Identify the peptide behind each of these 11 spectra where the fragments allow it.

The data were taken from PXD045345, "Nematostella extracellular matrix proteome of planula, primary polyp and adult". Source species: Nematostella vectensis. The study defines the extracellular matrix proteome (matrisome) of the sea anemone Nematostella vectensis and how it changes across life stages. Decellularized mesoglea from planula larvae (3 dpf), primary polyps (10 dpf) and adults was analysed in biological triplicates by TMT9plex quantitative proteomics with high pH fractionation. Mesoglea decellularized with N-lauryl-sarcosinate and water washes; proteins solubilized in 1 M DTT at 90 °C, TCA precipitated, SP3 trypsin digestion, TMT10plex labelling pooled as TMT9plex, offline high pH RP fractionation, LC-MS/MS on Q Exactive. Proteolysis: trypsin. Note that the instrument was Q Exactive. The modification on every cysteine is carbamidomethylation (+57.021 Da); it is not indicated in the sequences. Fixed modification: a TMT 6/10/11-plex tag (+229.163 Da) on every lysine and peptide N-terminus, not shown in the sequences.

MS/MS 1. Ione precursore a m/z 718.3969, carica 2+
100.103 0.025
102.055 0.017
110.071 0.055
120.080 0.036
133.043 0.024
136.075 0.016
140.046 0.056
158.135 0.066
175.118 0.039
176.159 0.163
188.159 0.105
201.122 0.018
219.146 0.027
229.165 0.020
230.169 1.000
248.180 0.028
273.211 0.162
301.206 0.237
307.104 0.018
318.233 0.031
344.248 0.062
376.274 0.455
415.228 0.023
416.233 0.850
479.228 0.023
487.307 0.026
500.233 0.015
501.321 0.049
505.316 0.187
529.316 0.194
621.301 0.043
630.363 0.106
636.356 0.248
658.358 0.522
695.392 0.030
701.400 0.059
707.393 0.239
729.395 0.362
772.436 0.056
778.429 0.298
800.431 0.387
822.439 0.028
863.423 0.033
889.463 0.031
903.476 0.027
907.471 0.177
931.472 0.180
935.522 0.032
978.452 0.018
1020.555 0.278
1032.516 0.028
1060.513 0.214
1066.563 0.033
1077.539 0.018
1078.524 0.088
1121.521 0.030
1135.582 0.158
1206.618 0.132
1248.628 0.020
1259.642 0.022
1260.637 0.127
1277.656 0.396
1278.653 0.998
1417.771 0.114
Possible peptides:
* EGIECLEK [55%]
* other [45%]
Ions assigned:
230.169: intact tag
416.233: b2
658.358: b4
376.274: y1
778.429: y4
1020.555: y6
1060.513: b7
529.316: b3
505.316: y2
931.472: b6
907.471: y5
630.363: a4
501.321: a3
889.463: y5-H2O
1032.516: a7
903.476: a6
487.307: y2-H2O
133.043: Imm-C(cam)
102.055: Imm-E

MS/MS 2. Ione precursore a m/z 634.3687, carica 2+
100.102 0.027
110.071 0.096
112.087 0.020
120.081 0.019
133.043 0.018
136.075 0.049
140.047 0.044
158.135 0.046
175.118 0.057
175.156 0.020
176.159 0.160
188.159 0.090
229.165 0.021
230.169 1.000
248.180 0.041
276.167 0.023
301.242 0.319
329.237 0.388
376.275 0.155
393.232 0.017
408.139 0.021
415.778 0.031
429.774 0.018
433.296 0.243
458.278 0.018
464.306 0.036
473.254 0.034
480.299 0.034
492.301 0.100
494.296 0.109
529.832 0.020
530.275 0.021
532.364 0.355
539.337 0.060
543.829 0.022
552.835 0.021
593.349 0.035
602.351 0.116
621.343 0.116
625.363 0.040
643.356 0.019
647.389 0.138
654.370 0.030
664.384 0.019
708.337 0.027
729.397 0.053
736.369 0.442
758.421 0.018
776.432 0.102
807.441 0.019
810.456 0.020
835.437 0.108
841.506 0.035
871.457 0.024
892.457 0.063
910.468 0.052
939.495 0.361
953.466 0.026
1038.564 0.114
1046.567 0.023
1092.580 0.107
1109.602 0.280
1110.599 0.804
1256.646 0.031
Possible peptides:
* VYEDVGK [90%]
Ions assigned:
230.169: intact tag
736.369: b4
329.237: b1
939.495: y6
532.364: y3
301.242: a1
433.296: y2
376.275: y1
647.389: y4
621.343: b3
835.437: b5
776.432: y5
492.301: b2
892.457: b6
136.075: Imm-Y
625.363: p-H2O++
464.306: a2
593.349: a3
408.139: int YED
807.441: a5
758.421: y5-H2O

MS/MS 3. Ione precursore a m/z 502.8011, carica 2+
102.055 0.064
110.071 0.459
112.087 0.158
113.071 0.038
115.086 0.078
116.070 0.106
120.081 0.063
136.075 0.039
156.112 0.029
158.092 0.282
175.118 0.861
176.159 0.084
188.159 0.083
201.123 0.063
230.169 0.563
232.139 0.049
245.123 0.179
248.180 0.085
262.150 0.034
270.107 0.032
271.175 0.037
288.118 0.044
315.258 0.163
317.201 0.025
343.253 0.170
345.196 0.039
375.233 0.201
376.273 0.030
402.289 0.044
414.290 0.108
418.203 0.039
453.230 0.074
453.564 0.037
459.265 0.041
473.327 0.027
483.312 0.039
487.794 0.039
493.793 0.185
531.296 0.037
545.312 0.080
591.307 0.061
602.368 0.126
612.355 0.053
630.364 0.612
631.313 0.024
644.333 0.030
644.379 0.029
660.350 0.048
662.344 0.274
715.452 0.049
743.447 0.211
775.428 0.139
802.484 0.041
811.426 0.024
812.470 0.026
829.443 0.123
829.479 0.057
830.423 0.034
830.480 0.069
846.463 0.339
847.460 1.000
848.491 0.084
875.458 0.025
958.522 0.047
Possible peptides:
* IASELSR [65%]
* other [35%]
Ions assigned:
175.118: y1
630.364: b4
230.169: intact tag
158.092: y1-NH3
662.344: y6
743.447: b5
375.233: y3
493.793: p-H2O++
245.123: y2-NH3
343.253: b1
315.258: a1
112.087: Imm-R-NH3
602.368: a4
414.290: b2
830.480: b6
102.055: Imm-E
201.123: int LS
591.307: y5
612.355: b4-H2O
715.452: a5
288.118: int ASE
802.484: a6
483.312: b3-H2O
262.150: y2
270.107: int ASE-H2O
644.333: y6-H2O
473.327: a3
812.470: b6-H2O

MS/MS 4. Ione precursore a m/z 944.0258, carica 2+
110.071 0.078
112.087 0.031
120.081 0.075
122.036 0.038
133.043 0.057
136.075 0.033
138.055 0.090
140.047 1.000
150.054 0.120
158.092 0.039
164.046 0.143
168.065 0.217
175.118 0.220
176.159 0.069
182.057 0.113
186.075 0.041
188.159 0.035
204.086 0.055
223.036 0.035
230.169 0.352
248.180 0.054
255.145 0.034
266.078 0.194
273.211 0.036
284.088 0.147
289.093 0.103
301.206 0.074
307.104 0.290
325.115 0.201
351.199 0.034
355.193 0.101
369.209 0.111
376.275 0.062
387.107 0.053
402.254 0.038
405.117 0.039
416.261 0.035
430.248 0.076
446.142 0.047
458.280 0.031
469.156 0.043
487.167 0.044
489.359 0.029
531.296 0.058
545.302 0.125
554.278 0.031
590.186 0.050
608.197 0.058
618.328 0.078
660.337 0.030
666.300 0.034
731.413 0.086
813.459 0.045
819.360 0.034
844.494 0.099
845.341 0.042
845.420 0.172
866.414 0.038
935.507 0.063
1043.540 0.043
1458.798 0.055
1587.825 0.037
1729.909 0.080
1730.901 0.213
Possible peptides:
* AETSLLVVGGADEQLR [98%]
Ions assigned:
230.169: intact tag
175.118: y1
545.302: y4
844.494: b6
731.413: b5
618.328: b4
430.248: b2
301.206: b1
935.507: p-NH3++
531.296: b3
1043.540: y10
158.092: y1-NH3
402.254: a2
273.211: a1
416.261: y3
112.087: Imm-R-NH3

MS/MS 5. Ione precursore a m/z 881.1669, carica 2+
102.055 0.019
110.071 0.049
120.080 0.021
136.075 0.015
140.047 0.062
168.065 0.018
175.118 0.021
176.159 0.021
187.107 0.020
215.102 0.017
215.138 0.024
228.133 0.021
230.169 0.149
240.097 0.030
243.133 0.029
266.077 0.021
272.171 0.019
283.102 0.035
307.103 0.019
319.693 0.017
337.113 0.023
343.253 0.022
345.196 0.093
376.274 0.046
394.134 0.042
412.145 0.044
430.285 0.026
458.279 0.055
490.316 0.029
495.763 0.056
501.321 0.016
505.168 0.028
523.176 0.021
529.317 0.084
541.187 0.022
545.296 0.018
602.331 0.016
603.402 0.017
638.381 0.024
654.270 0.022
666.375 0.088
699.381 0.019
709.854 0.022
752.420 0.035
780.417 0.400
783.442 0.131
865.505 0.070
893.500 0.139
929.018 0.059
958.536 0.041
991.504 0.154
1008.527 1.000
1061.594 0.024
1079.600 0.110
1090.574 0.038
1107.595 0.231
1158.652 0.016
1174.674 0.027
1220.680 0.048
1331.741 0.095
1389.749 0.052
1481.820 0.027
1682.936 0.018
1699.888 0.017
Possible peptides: not identified

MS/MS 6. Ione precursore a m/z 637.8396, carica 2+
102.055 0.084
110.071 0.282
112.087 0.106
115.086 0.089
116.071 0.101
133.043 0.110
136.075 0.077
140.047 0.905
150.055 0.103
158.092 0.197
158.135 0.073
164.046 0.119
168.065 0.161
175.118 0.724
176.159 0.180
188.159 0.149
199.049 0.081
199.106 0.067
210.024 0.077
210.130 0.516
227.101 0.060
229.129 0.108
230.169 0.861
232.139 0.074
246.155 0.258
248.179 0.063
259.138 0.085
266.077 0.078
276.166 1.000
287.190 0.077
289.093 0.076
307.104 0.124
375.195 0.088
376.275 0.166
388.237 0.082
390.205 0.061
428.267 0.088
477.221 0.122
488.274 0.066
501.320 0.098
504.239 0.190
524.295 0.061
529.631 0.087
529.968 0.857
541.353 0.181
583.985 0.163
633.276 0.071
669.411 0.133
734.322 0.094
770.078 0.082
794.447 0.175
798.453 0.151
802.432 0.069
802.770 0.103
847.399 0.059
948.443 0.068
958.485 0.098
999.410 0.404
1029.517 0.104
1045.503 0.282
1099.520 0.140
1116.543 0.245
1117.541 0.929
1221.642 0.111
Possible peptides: no reliable match

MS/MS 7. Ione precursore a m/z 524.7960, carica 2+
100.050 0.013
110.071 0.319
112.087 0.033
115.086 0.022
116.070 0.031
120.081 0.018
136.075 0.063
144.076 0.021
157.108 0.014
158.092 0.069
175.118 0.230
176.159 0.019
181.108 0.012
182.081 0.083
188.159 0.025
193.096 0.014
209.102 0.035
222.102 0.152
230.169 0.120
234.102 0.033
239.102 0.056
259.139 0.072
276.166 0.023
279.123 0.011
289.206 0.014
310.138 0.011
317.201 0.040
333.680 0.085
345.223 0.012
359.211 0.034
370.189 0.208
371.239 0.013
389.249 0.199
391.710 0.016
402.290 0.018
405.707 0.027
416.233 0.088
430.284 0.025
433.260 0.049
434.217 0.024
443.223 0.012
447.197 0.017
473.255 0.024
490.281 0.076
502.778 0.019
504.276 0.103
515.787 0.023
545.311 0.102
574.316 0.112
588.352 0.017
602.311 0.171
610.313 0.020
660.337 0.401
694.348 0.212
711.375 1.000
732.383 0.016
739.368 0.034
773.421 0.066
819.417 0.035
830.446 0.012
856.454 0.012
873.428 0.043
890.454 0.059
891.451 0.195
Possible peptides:
* SIDDITR [90%]
Ions assigned:
660.337: b4
175.118: y1
389.249: y3
230.169: intact tag
504.276: y4
545.311: b3
259.139: y2-NH3
158.092: y1-NH3
773.421: b5
317.201: b1
112.087: Imm-R-NH3
430.284: b2
276.166: y2
515.787: p-H2O++
402.290: a2
732.383: y6
289.206: a1
157.108: y1-H2O
371.239: y3-H2O
856.454: b6-H2O

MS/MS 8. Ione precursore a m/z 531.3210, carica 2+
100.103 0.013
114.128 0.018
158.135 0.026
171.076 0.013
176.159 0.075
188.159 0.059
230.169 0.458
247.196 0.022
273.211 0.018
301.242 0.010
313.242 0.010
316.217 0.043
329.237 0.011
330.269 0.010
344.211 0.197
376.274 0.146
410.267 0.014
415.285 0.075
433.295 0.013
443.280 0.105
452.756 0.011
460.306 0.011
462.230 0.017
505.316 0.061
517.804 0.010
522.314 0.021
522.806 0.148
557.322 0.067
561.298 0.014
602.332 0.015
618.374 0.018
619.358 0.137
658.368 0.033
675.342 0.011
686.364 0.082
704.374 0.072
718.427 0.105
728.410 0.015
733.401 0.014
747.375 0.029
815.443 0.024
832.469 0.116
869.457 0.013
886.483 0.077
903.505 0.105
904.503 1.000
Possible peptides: no reliable match

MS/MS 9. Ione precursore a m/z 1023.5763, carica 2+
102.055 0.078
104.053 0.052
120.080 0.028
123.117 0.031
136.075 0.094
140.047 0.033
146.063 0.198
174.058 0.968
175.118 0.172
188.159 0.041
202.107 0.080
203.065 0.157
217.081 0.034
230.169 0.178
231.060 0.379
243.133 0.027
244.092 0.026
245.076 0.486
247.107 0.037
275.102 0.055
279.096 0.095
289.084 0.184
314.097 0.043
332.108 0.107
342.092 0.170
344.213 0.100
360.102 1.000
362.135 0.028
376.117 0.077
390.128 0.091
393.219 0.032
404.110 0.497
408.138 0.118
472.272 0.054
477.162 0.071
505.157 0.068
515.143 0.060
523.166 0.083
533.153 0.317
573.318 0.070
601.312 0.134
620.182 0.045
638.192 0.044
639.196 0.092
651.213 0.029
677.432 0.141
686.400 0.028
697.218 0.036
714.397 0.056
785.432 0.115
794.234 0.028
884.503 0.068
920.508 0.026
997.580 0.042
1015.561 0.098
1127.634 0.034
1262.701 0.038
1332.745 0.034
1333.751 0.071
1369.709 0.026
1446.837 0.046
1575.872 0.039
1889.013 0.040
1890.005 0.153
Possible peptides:
* NQEIAVLEQDIIYLR [90%]
Ions assigned:
230.169: intact tag
175.118: y1
677.432: y5
601.312: b3
785.432: b5
344.213: b1
136.075: Imm-Y
102.055: Imm-E
573.318: a3
884.503: b6
714.397: b4
472.272: b2
997.580: b7
1332.745: y11
686.400: a4
920.508: y7
1369.709: b10

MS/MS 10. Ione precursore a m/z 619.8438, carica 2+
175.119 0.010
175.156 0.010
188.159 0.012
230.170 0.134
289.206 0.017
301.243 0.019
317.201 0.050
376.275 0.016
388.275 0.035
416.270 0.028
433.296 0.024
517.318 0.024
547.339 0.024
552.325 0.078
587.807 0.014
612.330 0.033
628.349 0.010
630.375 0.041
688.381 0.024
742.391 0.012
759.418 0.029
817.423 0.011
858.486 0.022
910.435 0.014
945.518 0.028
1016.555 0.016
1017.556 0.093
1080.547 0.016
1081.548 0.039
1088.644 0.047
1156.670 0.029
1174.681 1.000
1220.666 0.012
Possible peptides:
* SVEM[Oxidation]NGK [85%]
* other [15%]
Ions assigned:
230.170: intact tag
317.201: b1
630.375: y4-CH4SO
388.275: a2
759.418: y5-CH4SO
416.270: b2
433.296: y2
547.339: y3
517.318: a3
858.486: y6-CH4SO
289.206: a1
376.275: y1
742.391: b5-CH4SO
628.349: b4-CH4SO

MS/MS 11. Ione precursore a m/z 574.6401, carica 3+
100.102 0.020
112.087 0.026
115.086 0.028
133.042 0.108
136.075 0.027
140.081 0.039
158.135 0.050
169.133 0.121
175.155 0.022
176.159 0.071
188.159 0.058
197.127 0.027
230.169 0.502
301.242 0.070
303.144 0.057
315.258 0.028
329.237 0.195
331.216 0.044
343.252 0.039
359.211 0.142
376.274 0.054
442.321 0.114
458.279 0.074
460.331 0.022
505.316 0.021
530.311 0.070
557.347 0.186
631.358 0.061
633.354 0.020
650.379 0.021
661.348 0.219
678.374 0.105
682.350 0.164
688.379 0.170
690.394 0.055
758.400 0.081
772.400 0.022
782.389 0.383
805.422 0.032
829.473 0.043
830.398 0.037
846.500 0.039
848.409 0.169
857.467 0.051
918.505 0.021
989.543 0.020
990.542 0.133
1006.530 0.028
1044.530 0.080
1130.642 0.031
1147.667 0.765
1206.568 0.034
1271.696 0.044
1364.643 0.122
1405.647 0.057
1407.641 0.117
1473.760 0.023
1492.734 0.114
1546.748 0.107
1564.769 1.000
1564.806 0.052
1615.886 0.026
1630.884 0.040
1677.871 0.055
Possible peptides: unassigned